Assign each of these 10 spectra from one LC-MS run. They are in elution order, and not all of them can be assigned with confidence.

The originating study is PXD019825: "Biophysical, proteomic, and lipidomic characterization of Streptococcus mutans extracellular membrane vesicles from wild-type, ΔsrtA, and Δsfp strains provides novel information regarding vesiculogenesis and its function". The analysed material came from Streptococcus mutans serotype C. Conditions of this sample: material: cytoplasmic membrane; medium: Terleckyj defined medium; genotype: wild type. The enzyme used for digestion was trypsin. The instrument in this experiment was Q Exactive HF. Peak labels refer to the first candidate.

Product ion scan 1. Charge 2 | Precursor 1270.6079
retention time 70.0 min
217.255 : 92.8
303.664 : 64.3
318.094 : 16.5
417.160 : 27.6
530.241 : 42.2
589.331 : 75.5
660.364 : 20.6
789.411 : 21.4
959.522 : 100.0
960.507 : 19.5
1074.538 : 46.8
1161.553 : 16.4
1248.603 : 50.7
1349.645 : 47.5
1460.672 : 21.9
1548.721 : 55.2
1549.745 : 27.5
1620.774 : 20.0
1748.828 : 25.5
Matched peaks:
int. SDD 318.094
int. VSDD 417.160
b(5) 530.241
y(5) 589.331
y(6) 660.364
y(7) 789.411
y(9) 959.522
y(10) 1074.538
y(11) 1161.553
y(12) 1248.603
y(13) 1349.645
y(14)-NH3 1460.672
y(15) 1548.721
y(17) 1748.828
Ranking:
* LVSDDVYEAAQTSSN(deam)GLEASQVQK [0.85]
Protein: Cation-transporting P-type ATPase (IGS65_000915, A0AAX1K2Q8)
Organism: Streptococcus mutans

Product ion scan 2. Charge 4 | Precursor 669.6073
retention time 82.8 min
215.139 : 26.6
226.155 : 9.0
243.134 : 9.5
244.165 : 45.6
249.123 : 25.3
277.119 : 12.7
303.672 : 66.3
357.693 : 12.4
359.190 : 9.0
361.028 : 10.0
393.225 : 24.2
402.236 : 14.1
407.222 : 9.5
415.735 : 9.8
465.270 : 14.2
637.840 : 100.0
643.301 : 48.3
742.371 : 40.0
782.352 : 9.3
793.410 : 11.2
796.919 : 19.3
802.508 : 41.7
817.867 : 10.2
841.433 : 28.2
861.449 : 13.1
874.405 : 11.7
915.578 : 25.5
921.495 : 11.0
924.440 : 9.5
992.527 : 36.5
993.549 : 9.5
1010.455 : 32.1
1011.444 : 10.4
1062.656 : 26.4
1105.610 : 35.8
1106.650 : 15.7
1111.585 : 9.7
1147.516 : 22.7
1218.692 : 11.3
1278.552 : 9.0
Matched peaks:
y(2)-H2O 226.155
y(2) 244.165
y(4) 402.236
b(6) 643.301
b(7) 742.371
y(7) 793.410
y(15)++ 796.919
b(8) 841.433
y(16)++ 861.449
y(8) 921.495
y(9) 992.527
y(10) 1105.610
y(11) 1218.692
Ranking:
* VKN(deam)GQDVVLEDGTTIIAKDYISAPK [0.85]
* VKNGQ(deam)DVVLEDGTTIIAKDYISAPK [0.10]
The site of the modification is ambiguous.
Protein: Ribonuclease Z (rnz, Q8DT90)
Organism: Streptococcus mutans

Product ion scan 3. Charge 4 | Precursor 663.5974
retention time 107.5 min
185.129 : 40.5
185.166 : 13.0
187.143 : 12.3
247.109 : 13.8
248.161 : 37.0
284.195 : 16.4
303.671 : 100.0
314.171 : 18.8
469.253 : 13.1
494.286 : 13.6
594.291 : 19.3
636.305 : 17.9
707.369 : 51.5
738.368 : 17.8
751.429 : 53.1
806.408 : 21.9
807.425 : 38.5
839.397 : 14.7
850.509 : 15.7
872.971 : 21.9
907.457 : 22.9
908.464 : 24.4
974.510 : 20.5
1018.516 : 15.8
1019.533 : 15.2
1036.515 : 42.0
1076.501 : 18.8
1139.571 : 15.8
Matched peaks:
y(2) 248.161
b(3) 284.195
int. LAE 314.171
y(9)++ 494.286
y(7) 751.429
y(8) 850.509
y(15)++ 872.971
y(18)++ 1018.516
y(20)-H2O++ 1139.571
Ranking:
* AVLAEMGYAWSKDIQHVSFGLVTK as its M+1 isotope [0.90]
Protein: Arginine--tRNA ligase (argS, Q8DRW2)
Organism: Streptococcus mutans

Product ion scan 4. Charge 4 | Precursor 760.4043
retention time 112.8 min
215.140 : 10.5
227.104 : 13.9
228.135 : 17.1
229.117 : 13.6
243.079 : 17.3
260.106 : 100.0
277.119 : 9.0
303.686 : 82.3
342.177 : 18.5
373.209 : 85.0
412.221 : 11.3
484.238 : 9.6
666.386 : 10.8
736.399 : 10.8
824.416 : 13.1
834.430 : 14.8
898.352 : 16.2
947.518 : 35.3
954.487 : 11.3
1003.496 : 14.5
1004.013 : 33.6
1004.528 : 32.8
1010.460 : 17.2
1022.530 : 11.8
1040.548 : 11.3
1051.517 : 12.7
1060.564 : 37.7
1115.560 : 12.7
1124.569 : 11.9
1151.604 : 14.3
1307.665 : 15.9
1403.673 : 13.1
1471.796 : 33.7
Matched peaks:
b(2)-NH3 243.079
b(2) 260.106
y(3) 373.209
y(13)++ 736.399
y(7) 834.430
y(8) 947.518
y(13) 1471.796
Ranking:
* MQITQGMDGHGILIAPADKIINSFLPEK as its M+1 isotope [0.60]

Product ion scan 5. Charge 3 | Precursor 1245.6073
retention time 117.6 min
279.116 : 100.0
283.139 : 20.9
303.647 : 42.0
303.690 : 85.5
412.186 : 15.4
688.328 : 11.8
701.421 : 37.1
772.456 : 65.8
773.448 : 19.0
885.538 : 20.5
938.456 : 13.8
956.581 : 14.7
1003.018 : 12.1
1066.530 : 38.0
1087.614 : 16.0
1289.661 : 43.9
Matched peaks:
b(2) 279.116
int. PNA 283.139
int. PNAEYL 688.328
y(6) 701.421
y(7) 772.456
y(8) 885.538
y(9) 956.581
y(10) 1087.614
y(12) 1289.661
Ranking:
* FMLPNAEYLIHQPM(ox)GGTGGGTQQSDMAIAAEQLLK as its M+1 isotope [0.55]

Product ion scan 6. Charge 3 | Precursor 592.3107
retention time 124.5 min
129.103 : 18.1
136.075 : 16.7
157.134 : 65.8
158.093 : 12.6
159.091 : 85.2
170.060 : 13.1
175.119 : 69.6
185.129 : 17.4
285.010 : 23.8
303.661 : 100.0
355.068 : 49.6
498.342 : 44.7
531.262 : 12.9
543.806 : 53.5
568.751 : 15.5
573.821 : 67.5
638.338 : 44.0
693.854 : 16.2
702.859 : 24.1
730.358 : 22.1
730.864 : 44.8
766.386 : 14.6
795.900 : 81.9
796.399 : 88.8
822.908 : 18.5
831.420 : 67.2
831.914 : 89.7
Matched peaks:
a(2) 157.134
y(1)-NH3 158.093
immonium W 159.091
y(1) 175.119
b(2) 185.129
y(4) 498.342
y(11)++ 638.338
y(12)-H2O++ 693.854
y(12)++ 702.859
y(13)++ 795.900
y(13)++ M+1 796.399
y(14)-NH3++ 822.908
y(14)++ 831.420
y(14)++ M+1 831.914
Ranking:
* LAWEEPFGPVLPIIR and a calcium ion in place of two protons (+37.947 Da), position not fixed by the fragments [0.40]

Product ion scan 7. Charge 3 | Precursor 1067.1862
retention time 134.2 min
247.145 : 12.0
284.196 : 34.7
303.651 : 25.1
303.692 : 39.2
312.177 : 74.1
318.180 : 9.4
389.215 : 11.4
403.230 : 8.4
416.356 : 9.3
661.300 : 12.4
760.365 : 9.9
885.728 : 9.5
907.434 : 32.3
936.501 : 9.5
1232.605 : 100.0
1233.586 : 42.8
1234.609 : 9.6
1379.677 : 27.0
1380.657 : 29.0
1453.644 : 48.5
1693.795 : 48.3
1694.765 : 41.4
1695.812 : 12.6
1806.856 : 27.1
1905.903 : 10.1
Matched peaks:
int. VF 247.145
b(3) 284.196
y(2) 312.177
int. AVF 318.180
int. AVFA 389.215
y(5) 661.300
y(6) 760.365
y(7) 907.434
y(10) 1232.605
y(11) 1379.677
y(14) 1693.795
y(15) 1806.856
Ranking:
* IAVFASGN(deam)GSNFQVIGEQFPVEFVFSDHR [0.70]
* IAVFASGNGSN(deam)FQVIGEQFPVEFVFSDHR [0.10]
Protein: Phosphoribosylglycinamide formyltransferase (purN, A0AAX1K1L7)
Organism: Streptococcus mutans

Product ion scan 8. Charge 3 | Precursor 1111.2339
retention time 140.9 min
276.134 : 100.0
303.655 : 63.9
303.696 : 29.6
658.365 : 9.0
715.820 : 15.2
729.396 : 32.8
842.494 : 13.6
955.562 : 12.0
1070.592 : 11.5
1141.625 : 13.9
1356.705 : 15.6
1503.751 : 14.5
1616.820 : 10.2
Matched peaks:
b(2) 276.134
y(5) 658.365
y(6) 729.396
y(7) 842.494
y(8) 955.562
y(9) 1070.592
y(10) 1141.625
y(12) 1356.705
Ranking:
* FQVTQTELLEIC(cam)HDIFSQADLLANQQIR as its M+1 isotope [0.90]
Protein: Metallophosphoesterase (IGS65_005325, A0AAX1K0Q8)
Organism: Streptococcus mutans

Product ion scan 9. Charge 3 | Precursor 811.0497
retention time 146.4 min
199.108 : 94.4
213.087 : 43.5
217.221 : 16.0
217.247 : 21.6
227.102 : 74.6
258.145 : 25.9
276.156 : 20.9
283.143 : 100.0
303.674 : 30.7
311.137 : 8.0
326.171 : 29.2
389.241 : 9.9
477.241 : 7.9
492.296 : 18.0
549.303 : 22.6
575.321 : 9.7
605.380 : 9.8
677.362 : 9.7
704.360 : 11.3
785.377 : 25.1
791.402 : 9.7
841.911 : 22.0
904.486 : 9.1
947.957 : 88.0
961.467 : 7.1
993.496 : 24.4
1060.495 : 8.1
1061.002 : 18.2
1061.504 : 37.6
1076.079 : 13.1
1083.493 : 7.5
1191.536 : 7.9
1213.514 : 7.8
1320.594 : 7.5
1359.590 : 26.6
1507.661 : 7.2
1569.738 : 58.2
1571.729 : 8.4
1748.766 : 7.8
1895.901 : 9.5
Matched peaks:
int. PE-CO 199.108
int. PD 213.087
int. PE 227.102
y(2)-H2O 258.145
y(2) 276.156
a(2) 283.143
b(2) 311.137
int. PDL 326.171
y(3) 389.241
y(4) 575.321
y(5) 704.360
y(12)++ 785.377
y(13)++ 841.911
y(15)++ 947.957
y(17)++ 1061.002
y(8) 1061.504
y(10) 1359.590
y(12) 1569.738
Ranking:
* YFPEPDLPIFEIEDEWIEK plus a sodium ion in place of a proton (+21.982 Da), site not determined [0.90]
Protein: Aspartyl/glutamyl-tRNA(Asn/Gln) amidotransferase subunit B (gatB, Q8DSG6)
Organism: Streptococcus mutans

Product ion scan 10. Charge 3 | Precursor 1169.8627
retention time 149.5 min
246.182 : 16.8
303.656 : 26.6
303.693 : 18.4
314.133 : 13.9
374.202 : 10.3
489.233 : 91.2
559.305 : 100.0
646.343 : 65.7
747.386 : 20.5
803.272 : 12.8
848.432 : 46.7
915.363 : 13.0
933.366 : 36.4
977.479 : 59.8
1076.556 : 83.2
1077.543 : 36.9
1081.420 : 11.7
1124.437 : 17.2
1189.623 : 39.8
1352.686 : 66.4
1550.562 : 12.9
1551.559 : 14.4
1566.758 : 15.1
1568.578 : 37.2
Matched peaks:
y(2) 246.182
int. PSE 314.133
y(7)++ 374.202
y(9)++ 489.233
y(5) 559.305
y(6) 646.343
y(7) 747.386
b(7)-NH3 803.272
y(8) 848.432
b(8)-H2O 915.363
b(8) 933.366
y(9) 977.479
y(10) 1076.556
y(11) 1189.623
y(12) 1352.686
b(14)-H2O 1550.562
b(14)-NH3 1551.559
b(14) 1568.578
Ranking:
* TMGDDWNLFDGDSNPLYDVYIVQ(deam)TTSPSEVK [0.90]
Protein: Cell division protein FtsX (ftsX, A0AAX1K357)
Organism: Streptococcus mutans